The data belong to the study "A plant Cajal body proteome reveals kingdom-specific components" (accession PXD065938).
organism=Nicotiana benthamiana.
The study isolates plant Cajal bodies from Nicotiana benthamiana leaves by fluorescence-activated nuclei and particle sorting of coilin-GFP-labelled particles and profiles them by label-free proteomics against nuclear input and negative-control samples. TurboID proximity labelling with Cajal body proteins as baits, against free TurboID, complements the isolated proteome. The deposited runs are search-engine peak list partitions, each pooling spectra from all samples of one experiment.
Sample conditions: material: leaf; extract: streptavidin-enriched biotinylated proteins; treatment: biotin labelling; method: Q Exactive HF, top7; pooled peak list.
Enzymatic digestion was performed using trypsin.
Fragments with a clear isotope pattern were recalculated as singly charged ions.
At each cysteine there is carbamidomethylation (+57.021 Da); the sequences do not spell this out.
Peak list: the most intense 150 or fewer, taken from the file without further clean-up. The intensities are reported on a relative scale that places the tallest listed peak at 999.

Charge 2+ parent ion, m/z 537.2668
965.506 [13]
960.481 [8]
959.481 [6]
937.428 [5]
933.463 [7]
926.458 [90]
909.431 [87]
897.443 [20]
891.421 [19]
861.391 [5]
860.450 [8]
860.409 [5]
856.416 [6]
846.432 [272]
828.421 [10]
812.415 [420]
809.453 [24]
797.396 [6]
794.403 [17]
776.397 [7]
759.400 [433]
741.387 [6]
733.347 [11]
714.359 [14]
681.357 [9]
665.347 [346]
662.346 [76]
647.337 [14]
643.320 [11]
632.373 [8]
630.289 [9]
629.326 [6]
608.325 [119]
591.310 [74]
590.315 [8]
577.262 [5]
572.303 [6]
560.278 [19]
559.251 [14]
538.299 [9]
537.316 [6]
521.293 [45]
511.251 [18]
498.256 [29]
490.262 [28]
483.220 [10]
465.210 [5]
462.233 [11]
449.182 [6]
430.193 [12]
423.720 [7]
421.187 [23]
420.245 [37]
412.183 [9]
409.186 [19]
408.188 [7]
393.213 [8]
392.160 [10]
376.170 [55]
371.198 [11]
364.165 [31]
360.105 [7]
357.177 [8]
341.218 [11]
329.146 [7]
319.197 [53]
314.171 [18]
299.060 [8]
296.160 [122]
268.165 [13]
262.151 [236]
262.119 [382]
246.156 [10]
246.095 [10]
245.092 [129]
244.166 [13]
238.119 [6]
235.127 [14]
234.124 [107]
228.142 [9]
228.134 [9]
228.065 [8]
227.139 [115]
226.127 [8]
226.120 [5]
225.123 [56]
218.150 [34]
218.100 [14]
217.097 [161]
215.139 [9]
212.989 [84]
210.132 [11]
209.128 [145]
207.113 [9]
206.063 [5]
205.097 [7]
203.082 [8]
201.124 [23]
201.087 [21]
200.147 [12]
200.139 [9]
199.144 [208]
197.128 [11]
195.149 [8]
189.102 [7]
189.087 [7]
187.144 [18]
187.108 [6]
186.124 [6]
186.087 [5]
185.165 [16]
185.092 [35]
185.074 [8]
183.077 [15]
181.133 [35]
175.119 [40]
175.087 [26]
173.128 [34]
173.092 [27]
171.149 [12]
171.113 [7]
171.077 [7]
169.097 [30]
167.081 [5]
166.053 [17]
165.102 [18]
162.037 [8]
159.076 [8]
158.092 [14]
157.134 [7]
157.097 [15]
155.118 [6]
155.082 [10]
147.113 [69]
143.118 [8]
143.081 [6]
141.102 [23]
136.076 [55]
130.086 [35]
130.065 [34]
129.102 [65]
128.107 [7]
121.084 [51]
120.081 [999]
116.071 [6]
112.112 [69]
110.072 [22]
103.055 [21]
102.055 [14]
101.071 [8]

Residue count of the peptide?
Its length is 10 residues.

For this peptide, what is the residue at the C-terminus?
Lysine, symbol K.

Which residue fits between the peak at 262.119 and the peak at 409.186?
For a gap of 147.067, the match is phenylalanine (F), with residue mass 147.068.

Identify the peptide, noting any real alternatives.
FNFGSTTTAK, 99%

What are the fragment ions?
147.113: y1; 218.150: y2; 319.197: y3; 420.245: y4; 521.293: y5; 608.325: y6; 665.347: y7; 812.415: y8; 926.458: y9; 262.119: b2; 409.186: b3; 129.102: y1-H2O; 130.086: y1-NH3; 200.139: y2-H2O; 201.124: y2-NH3; 590.315: y6-H2O; 647.337: y7-H2O; 794.403: y8-H2O; 909.431: y9-NH3; 245.092: b2-NH3; 392.160: b3-NH3; 449.182: b4-NH3; 234.124: a2; 155.082: internal-TA-H2O; 171.077: internal-ST-H2O; 173.092: internal-TA; 189.087: internal-ST; 205.097: internal-FG; 120.081: Imm-F; 121.084: Imm-F 13C; 235.127: a2 13C; 246.095: b2-NH3 13C

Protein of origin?
Serine/threonine-protein phosphatase (LOC104245415, A0A1U7YBJ4, Nicotiana sylvestris), residues 301 to 310; it is shared, with other genes numbering 2.